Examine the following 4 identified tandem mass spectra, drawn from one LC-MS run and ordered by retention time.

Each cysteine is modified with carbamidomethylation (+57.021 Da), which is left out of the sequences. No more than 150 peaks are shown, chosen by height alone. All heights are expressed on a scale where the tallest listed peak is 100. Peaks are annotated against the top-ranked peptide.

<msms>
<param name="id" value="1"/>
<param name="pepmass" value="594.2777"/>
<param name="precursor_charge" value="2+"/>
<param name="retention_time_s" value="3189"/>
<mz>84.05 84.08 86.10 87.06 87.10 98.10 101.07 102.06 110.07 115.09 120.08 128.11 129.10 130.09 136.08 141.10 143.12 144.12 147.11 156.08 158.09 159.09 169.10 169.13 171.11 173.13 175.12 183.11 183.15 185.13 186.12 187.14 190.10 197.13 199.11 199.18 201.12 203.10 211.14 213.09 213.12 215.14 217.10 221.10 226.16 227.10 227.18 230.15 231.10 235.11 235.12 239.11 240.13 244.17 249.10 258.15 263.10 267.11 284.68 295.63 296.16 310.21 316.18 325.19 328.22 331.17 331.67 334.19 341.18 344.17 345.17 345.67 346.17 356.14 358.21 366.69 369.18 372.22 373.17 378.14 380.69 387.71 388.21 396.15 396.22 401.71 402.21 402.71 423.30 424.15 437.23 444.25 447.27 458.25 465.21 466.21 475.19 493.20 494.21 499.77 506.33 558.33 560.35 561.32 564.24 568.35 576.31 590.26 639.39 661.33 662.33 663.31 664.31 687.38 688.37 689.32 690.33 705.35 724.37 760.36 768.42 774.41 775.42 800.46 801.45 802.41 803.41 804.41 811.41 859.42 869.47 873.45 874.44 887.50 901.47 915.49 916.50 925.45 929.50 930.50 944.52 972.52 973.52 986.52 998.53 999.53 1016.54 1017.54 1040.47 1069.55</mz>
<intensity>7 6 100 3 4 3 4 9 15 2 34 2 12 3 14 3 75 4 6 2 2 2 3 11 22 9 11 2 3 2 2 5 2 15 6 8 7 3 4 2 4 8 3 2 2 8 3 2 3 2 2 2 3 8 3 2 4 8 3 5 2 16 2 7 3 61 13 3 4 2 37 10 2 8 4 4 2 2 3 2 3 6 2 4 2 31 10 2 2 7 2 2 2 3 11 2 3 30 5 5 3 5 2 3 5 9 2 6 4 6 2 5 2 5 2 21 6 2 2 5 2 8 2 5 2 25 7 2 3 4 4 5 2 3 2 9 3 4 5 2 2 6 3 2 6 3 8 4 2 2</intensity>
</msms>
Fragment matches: 175.12 (y1 +R), 561.32 (y4 +SLW), 724.37 (y5 +Y), 811.41 (y6 +S), 925.45 (y7 +N), 1040.47 (y8 +D), 263.10 (b2 +FD), 158.09 (y1-NH3), 344.17 (y2-NH3), 235.11 (a2), 86.10 (immonium L/I), 87.06 (immonium N), 120.08 (immonium F), 136.08 (immonium Y), 159.09 (immonium W), 87.10 (immonium L/I isotope)
Putative IDs:
* FDNSYSLWR, very likely
Elemental formula: C55H74N14O16
Explained intensity: 18%
Protein: Golgi resident protein GCP60 (ACBD3, Q9H3P7)

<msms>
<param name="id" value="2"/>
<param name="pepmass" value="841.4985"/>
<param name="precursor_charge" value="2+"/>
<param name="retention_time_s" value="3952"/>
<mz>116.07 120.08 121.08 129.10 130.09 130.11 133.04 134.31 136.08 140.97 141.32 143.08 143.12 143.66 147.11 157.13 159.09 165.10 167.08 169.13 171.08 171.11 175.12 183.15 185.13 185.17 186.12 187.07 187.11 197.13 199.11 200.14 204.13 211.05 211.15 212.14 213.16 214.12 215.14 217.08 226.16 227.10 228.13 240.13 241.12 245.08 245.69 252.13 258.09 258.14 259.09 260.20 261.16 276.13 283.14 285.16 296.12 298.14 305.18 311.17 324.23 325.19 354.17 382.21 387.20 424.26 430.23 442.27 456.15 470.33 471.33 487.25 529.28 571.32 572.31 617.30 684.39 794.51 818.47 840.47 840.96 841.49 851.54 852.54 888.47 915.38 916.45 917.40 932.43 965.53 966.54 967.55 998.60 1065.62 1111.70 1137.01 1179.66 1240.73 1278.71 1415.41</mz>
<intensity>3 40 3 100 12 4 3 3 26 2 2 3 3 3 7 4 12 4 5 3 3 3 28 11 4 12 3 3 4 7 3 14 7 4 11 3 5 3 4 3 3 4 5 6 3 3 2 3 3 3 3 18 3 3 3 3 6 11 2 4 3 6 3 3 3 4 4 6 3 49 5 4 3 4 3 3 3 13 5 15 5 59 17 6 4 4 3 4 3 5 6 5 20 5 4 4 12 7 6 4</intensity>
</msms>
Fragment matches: 147.11 (y1 +K), 260.20 (y2 +L), 470.33 (y4 +PI), 794.51 (y7 +PVQ), 851.54 (y8 +G), 998.60 (y9 +F), 1111.70 (y10 +I), 1240.73 (y11 +E), 185.13 (b2 +IA), 442.27 (b4 +KE), 571.32 (b5 +E), 684.39 (b6 +I), 888.47 (b8 +FG), 129.10 (y1-H2O), 130.09 (y1-NH3), 424.26 (b4-H2O), 157.13 (a2), 324.23 (int(PIL)), 325.19 (int(PVQ)), 382.21 (int(GPVQ)), 120.08 (immonium F), 121.08 (immonium F isotope), 130.11 (y1-H2O isotope), 471.33 (y4 isotope), 852.54 (y8 isotope)
Putative IDs:
* IAKEEIFGPVQPILK, near certain
Elemental formula: C80H132N18O21
Explained intensity: 44%
Protein: Retinaldehyde dehydrogenase 3 (ALDH1A3, P47895)

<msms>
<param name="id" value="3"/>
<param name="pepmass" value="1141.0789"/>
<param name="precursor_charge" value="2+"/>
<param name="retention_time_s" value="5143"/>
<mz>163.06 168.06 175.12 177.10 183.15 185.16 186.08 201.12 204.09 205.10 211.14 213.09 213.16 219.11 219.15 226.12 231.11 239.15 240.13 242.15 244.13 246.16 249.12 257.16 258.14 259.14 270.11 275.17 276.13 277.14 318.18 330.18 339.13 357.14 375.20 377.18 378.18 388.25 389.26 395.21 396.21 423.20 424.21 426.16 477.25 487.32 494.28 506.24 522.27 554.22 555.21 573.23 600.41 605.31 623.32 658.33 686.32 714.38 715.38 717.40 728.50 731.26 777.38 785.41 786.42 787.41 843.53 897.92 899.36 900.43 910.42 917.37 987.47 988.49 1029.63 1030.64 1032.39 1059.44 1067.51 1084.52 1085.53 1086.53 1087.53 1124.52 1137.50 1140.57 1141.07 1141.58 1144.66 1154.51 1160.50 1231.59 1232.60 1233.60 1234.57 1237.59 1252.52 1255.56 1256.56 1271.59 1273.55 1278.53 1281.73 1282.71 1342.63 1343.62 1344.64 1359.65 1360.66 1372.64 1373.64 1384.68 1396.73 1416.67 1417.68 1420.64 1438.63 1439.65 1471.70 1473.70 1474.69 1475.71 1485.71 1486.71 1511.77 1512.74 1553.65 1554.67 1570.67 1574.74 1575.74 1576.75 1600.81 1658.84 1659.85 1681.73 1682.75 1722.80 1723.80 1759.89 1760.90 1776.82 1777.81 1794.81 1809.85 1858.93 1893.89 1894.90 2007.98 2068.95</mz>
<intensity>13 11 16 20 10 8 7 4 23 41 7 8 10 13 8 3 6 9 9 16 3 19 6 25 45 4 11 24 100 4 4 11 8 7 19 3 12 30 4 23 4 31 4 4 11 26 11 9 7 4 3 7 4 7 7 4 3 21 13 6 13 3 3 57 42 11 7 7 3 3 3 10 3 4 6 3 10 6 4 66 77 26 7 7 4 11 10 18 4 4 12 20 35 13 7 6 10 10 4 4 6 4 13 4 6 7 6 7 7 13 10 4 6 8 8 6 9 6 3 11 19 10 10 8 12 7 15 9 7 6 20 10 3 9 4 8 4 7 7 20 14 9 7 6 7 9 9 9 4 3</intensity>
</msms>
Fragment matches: 275.17 (y2 +QK), 388.25 (y3 +I), 487.32 (y4 +V), 600.41 (y5 +I), 728.50 (y6 +K), 843.53 (y7 +D), 1029.63 (y9 +SV), 1144.66 (y10 +D), 1281.73 (y11 +H), 1396.73 (y12 +D), 1511.77 (y13 +D), 1658.84 (y14 +F), 1759.89 (y15 +T), 1858.93 (y16 +V), 205.10 (b2 +GF), 276.13 (b3 +A), 423.20 (b4 +F), 522.27 (b5 +V), 623.32 (b6 +T), 1137.50 (b10), 1252.52 (b11 +D), 1438.63 (b13 +SV), 1553.65 (b14 +D), 1681.73 (b15 +K), 1794.81 (b16 +I), 897.92 (b16²⁺), 1893.89 (b17 +V), 257.16 (y2-H2O), 258.14 (y2-NH3), 605.31 (b6-H2O), 1776.82 (b16-H2O), 177.10 (a2), 395.21 (a4), 494.28 (a5), 1141.07 (p²⁺), 318.18 (int(AFV)), 259.14 (y2-NH3 isotope), 277.14 (b3 isotope), 389.26 (y3 isotope), 396.21 (a4 isotope), 424.21 (b4 isotope), 1030.64 (y9 isotope), 1141.58 (p²⁺ isotope), 1659.85 (y14 isotope), 1760.90 (y15 isotope), 1777.81 (b16-H2O isotope), 1894.90 (b17 isotope)
Putative IDs:
* GFAFVTFDDHDSVDKIVIQK, near certain
Elemental formula: C105H157N25O32
Explained intensity: 38%
Probable second peptide in the scan: LPDGSSFTNQFPSDAPLEEAR/2 at m/z 1139.53, with 175.12 (y1), 211.14 (b2), 246.16 (y2), 375.20 (y3), 714.38 (y6), 785.41 (y7), 987.47 (y9), 1084.52 (y10), 1231.59 (y11), 1359.65 (y12), 1473.70 (y13), 1574.74 (y14)

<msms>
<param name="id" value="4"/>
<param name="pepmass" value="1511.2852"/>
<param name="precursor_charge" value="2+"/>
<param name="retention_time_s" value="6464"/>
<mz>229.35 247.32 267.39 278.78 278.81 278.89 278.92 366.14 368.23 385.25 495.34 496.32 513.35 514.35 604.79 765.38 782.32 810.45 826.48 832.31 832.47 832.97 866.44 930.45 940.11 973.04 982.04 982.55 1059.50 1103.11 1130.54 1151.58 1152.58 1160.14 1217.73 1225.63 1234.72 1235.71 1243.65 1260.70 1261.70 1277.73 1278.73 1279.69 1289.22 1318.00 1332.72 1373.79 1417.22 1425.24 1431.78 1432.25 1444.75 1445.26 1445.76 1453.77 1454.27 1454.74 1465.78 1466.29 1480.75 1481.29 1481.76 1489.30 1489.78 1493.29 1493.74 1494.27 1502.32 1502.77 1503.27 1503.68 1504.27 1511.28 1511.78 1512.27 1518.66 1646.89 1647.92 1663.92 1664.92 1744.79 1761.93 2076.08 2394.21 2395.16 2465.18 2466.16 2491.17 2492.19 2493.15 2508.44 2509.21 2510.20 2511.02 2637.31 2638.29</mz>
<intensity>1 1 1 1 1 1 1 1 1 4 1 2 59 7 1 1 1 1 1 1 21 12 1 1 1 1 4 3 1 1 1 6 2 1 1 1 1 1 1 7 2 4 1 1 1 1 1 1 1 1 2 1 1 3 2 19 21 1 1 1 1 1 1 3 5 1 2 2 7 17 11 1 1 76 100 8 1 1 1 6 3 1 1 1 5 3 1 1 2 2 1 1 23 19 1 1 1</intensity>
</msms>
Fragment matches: 385.25 (y3 +PLR), 513.35 (y4 +K), 826.48 (y7 +PTD), 1277.73 (y11), 1663.92 (y14 +CIL), 832.47 (y14²⁺), 982.04 (y17²⁺ +ALD), 1103.11 (y19²⁺ +LE), 1260.70 (y22²⁺ +TTL), 1332.72 (y24²⁺ +SG), 1453.77 (y27²⁺ +GNA), 930.45 (b10), 1059.50 (b11 +E), 1130.54 (b12 +A), 1518.66 (b15 +LDC), 2394.21 (b23), 2509.21 (b24 +D), 2637.31 (b25 +K), 368.23 (y3-NH3), 495.34 (y4-H2O), 496.32 (y4-NH3), 1373.79 (y12-NH3), 1646.89 (y14-NH3), 1761.93 (y15-NH3), 973.04 (y17-H2O²⁺), 1444.75 (y27-H2O²⁺), 1445.26 (y27-NH3²⁺), 1502.77 (p-NH3²⁺), 1511.28 (p²⁺), 514.35 (y4 isotope), 832.97 (y14²⁺ isotope), 982.55 (y17²⁺ isotope), 1278.73 (y11 isotope), 1445.76 (y27-NH3²⁺ isotope), 1454.27 (y27²⁺ isotope), 1503.27 (p-NH3²⁺ isotope), 1511.78 (p²⁺ isotope), 1664.92 (y14 isotope), 2510.20 (b24 isotope)
Putative IDs:
* DGNASGTTLLEALDCILPPTRPTDKPLR, very likely
Elemental formula: C129H217N37O44S
Explained intensity: 85%

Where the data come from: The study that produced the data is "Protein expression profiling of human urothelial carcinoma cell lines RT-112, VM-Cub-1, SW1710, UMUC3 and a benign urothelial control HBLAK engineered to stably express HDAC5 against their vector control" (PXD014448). Sample species: Homo sapiens. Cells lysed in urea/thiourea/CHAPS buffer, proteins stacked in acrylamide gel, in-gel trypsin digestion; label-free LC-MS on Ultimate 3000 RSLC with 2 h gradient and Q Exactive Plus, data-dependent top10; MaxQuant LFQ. Experimental condition: strain: RT-112; material: cultured cells; genotype: HDAC5 overexpression (lentiviral); health: urothelial carcinoma; medium: DMEM GlutaMAX with 10% fetal calf serum. Digestion was done with trypsin. Fragment ions were generated by HCD.